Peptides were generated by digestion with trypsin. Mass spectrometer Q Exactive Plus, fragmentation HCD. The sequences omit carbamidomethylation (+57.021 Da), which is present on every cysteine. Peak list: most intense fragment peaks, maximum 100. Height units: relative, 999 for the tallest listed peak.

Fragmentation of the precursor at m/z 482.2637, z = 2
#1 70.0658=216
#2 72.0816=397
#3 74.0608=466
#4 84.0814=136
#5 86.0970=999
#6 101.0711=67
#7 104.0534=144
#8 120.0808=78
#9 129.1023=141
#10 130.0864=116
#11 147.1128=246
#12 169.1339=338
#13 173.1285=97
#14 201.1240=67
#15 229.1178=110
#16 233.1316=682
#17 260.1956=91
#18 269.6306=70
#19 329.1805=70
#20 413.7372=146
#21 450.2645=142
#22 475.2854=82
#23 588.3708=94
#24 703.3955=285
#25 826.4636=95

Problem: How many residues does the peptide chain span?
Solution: Residues: 8.

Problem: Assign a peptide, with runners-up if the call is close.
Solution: M[Oxidation]IDLSQIK 0.99

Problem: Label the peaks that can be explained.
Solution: y1 (147.1128); y2 (260.1956); y4 (475.2854); y5 (588.3708); y6 (703.3955); y1-18 (129.1023); y1-17 (130.0864); a2 (233.1316); precursor-64^2 (450.2645); internal LS-28 (173.1285); internal LS (201.1240); internal ID (229.1178); internal LSQ (329.1805); imm. K-17 (84.0814); imm. L/I (86.0970); imm. Q (101.0711); imm. M (104.0534)

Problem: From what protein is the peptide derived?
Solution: DUF2171 domain-containing protein (CCNA_01601, A0A0H3C7U6), residues 1 to 8.

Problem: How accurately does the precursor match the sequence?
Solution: A theoretical m/z of 482.2626 puts the error at +2.3 ppm.

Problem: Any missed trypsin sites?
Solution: Missed sites: 0.